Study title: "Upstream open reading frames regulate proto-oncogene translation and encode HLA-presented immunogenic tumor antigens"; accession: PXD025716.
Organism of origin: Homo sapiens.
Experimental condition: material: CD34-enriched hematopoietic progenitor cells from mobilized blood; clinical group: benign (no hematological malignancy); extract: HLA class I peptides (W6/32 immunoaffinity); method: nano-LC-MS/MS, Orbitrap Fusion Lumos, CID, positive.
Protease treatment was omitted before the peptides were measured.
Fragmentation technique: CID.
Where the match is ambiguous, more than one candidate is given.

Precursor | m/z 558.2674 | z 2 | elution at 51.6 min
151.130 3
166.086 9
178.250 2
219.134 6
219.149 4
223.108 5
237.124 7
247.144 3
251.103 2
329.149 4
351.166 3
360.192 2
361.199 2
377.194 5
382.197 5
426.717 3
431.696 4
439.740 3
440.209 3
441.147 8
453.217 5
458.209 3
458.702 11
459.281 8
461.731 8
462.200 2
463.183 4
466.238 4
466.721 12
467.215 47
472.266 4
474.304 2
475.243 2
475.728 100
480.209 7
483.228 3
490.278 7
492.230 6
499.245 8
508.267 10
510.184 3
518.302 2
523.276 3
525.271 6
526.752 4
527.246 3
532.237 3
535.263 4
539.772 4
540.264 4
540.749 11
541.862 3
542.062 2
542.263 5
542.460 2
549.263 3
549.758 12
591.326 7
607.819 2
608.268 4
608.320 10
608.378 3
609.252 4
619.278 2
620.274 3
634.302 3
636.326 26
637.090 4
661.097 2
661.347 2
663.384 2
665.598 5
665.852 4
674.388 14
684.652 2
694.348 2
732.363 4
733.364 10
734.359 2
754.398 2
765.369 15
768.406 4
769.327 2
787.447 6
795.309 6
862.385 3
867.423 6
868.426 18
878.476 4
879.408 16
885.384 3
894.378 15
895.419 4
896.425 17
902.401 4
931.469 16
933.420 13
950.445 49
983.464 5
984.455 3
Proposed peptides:
#1 GRFFQENAF | almost certain, 99%
Modifications: none
Elemental formula: C52H70N14O14
Mass error: +0.6 ppm
Source protein: Leucine-rich repeat-containing protein 70 (LRRC70, Q7Z2Q7)
Location: 464-472
Taxon: Homo sapiens
Neutral mass: 1114.520 Da
Order taken from the database: G1-R2
Labelled peaks: 475.728 b8++, 950.445 b8, 467.215 b8-NH3++, 636.326 b5, 879.408 b7, 765.369 b6, 933.420 b8-NH3, 549.758 precursor-NH3++, 466.721 b8-H2O++, 508.267 b4, 166.086 y1, 480.209 y4, 237.124 y2, 463.183 y4-NH3, 431.696 b7-NH3++, 902.401 y7, 608.268 y5, 549.263 precursor-H2O++, 862.385 b7-NH3, 885.384 y7-NH3, 440.209 b7++, 351.166 y3, 462.200 y4-H2O, 361.199 b3